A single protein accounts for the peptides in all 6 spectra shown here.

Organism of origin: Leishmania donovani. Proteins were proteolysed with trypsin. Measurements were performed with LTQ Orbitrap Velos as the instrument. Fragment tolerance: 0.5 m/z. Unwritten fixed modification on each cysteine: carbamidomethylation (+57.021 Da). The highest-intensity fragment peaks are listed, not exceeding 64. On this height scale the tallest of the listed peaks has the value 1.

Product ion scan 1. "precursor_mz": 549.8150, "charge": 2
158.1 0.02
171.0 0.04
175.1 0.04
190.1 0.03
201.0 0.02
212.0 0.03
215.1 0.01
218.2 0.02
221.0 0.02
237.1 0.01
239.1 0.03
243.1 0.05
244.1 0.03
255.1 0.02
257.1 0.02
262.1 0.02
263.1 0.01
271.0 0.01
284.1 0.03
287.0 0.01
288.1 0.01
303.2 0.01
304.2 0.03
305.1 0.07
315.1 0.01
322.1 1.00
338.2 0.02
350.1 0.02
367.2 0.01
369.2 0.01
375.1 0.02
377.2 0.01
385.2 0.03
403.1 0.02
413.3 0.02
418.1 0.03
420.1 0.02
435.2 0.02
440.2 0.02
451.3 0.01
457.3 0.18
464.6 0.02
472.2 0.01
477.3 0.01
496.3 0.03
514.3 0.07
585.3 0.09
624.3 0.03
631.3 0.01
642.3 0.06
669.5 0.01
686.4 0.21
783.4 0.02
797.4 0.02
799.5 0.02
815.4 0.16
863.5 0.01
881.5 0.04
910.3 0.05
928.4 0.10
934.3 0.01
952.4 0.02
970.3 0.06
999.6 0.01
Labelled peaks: y5 = 457.3; y6 = 585.3; y7 = 686.4; y8 = 815.4; y9 = 928.4; b2 = 171.0; b3 = 284.1; b4 = 413.3; b5 = 514.3; b6 = 642.3; b9 = 881.5; b10 = 952.4; y5-NH3 = 440.2; b5-H2O = 496.3; b6-H2O = 624.3; a4 = 385.2
Plausible peptides: {"VALETQPAAAK": "99%"}

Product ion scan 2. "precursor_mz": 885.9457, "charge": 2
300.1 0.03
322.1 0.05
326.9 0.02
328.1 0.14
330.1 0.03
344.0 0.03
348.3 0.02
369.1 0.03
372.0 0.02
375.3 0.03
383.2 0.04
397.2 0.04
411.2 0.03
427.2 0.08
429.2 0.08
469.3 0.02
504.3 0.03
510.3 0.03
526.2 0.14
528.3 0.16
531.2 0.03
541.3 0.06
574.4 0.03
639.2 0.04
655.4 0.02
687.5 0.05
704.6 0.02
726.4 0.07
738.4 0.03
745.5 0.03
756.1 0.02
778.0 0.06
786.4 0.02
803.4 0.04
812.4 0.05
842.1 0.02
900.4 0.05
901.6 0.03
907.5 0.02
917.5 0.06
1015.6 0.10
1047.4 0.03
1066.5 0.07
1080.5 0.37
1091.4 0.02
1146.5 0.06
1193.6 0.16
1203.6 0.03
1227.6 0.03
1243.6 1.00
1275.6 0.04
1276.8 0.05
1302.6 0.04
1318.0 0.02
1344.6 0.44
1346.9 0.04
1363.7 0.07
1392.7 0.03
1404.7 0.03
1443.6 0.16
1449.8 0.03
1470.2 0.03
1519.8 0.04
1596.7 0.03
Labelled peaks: y2 = 322.1; y3 = 469.3; y4 = 526.2; y5 = 639.2; y6 = 726.4; y8 = 900.4; y9 = 1015.6; y10 = 1146.5; y11 = 1243.6; y12 = 1344.6; y13 = 1443.6; b3 = 328.1; b4 = 427.2; b5 = 528.3; b13 = 1302.6; b14 = 1449.8; b15 = 1596.7; b5-H2O = 510.3; b7-H2O = 738.4; b12-H2O = 1227.6; a3 = 300.1
Plausible peptides: {"DIVVTPMDSSSLGFFR": "99%"}

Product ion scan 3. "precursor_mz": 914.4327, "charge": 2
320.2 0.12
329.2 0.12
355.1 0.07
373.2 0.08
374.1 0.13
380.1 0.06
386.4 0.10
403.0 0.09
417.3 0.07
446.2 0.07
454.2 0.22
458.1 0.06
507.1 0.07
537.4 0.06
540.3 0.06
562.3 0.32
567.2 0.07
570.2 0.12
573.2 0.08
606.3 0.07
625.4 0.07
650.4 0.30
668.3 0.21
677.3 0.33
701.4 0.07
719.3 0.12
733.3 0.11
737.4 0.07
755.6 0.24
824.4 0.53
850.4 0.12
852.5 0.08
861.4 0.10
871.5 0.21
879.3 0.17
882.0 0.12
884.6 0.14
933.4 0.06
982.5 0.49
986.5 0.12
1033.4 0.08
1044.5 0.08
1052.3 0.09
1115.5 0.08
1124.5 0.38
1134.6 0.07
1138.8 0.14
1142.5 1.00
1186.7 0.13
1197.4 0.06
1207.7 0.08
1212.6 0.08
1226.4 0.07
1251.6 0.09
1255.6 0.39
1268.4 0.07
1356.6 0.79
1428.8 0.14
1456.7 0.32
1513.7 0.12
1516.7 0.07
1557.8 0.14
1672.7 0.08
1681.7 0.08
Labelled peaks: y5 = 562.3; y6 = 677.3; y7 = 824.4; y9 = 982.5; y10 = 1142.5; y11 = 1255.6; y12 = 1356.6; b4 = 373.2; b6 = 573.2; b9 = 933.4; b16 = 1681.7; y10-H2O = 1124.5; b4-H2O = 355.1; b5-H2O = 454.2; b7-H2O = 668.3; b10-H2O = 986.5; b11-NH3 = 1134.6
Plausible peptides: {"TVDGVTICSAFDGTQEK": "99%"}

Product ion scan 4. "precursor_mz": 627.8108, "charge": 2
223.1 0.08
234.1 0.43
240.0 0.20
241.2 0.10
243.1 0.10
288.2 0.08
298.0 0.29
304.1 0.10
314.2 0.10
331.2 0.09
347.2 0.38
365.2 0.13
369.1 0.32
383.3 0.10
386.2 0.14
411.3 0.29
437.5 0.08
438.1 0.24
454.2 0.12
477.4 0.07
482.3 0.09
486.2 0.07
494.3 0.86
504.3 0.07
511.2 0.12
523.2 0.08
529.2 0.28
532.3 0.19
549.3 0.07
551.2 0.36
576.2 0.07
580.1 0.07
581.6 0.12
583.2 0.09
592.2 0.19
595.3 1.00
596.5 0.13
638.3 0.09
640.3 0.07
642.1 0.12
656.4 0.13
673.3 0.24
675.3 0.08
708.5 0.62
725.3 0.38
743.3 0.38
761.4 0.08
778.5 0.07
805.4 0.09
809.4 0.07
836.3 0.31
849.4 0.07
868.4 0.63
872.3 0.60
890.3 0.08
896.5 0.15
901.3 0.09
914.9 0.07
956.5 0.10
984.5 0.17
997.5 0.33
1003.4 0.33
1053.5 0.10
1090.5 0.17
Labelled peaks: y2 = 234.1; y3 = 347.2; y4 = 494.3; y5 = 595.3; y6 = 708.5; y7 = 868.4; y8 = 997.5; b6 = 761.4; b2-H2O = 240.0; b3-H2O = 369.1; b4-H2O = 529.2; b6-H2O = 743.3; b7-H2O = 890.3; b9-H2O = 1090.5; y5 isotope = 596.5
Plausible peptides: {"EQECLTFLSK": "99%"}

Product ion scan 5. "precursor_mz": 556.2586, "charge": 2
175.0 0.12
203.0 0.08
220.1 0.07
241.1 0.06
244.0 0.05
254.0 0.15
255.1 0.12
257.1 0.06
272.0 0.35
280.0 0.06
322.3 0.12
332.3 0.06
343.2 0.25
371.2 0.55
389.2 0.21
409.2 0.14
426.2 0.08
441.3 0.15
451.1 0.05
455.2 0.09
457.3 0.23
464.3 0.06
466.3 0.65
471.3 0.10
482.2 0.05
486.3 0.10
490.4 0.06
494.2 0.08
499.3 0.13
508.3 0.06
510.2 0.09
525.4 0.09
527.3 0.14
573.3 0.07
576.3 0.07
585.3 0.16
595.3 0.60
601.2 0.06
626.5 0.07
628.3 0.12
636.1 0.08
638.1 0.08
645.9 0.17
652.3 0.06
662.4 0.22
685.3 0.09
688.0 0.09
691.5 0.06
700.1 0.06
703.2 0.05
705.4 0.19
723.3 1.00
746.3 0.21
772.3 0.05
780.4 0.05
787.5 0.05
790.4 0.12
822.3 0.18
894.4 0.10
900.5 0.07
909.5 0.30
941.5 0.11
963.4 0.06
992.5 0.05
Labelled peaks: y2 = 322.3; y3 = 409.2; y4 = 466.3; y5 = 595.3; y6 = 723.3; y7 = 822.3; y8 = 909.5; y8²⁺ = 455.2; b2 = 203.0; b4 = 389.2; b7 = 703.2; b8 = 790.4; y6-H2O = 705.4; b3-H2O = 272.0; b4-H2O = 371.2; b6-H2O = 628.3; b7-H2O = 685.3; b8-H2O = 772.3; y1 or a2 = 175.0
Plausible peptides: {"DSSVQEGSFR": "99%"}

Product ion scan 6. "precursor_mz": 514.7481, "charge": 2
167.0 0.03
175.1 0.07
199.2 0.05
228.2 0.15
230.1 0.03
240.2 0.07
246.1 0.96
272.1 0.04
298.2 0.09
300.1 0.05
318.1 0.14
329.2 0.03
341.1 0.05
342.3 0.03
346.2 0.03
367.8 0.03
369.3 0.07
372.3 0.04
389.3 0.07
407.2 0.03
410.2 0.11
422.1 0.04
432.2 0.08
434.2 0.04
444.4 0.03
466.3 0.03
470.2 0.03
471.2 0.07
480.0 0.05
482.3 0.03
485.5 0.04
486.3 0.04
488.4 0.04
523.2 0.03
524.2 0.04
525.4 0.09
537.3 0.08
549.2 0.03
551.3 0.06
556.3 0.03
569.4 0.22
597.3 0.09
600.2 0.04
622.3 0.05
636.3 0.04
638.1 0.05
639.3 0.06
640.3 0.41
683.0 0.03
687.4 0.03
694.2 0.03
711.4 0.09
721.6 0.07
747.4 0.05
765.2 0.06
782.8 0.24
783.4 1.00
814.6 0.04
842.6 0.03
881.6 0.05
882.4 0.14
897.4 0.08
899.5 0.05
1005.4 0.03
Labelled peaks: y2 = 246.1; y5 = 569.4; y6 = 640.3; y7 = 711.4; y9 = 897.4; b3 = 318.1; b4 = 389.3; b6 = 597.3; b8 = 783.4; b9 = 882.4; y2-H2O = 228.2; y5-H2O = 551.3; y6-H2O = 622.3; b3-H2O = 300.1; b8-H2O = 765.2
Plausible peptides: {"MDAAAHADVK": "99%"}

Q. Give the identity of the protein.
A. Hypothetical_protein_conserved (CGC20_7995, A0A3S7WQS4).

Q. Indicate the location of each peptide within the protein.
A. VALETQPAAAK (82-92), MDAAAHADVK (93-102), DSSVQEGSFR (249-258), DIVVTPMDSSSLGFFR (311-326), TVDGVTICSAFDGTQEK (389-405), EQECLTFLSK (548-557).

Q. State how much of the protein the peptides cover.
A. 74 of 615 residues, which is 12%.